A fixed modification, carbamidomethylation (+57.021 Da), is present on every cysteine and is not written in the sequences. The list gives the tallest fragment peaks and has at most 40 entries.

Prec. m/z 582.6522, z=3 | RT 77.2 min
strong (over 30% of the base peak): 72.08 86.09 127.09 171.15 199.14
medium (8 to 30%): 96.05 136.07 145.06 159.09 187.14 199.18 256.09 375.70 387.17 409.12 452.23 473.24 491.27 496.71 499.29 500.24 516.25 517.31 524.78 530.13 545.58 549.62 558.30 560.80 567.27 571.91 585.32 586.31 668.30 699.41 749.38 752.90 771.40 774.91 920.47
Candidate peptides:
1. VVGSELIQK[Carbamyl]YLGDGPK 40%
2. something unlisted 60%
Neutral mass: 1744.935 Da
Matched peaks: 72.08 (V immonium) | 86.09 (L/I immonium) | 136.07 (Y immonium) | 145.06 (int(GS)) | 171.15 (a2) | 199.14 (b2) | 452.23 (y8-NH3²⁺) | 473.24 (y5) | 499.29 (b9²⁺) | 516.25 (y9-NH3²⁺) | 524.78 (y9²⁺) | 549.62 (y15³⁺) | 585.32 (b6) | 586.31 (y6) | 749.38 (y7) | 920.47 (y8)

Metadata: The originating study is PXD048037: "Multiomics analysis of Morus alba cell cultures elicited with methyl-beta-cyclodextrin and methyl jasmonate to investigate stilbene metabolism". Sampled organism(s): Morus alba. Sample conditions: material: suspension culture cells; extract: total protein, phenol extraction, tryptic digest. Protease used: trypsin. Acquisition details: instrument 6550 iFunnel Q-TOF LC/MS, fragmentation CID.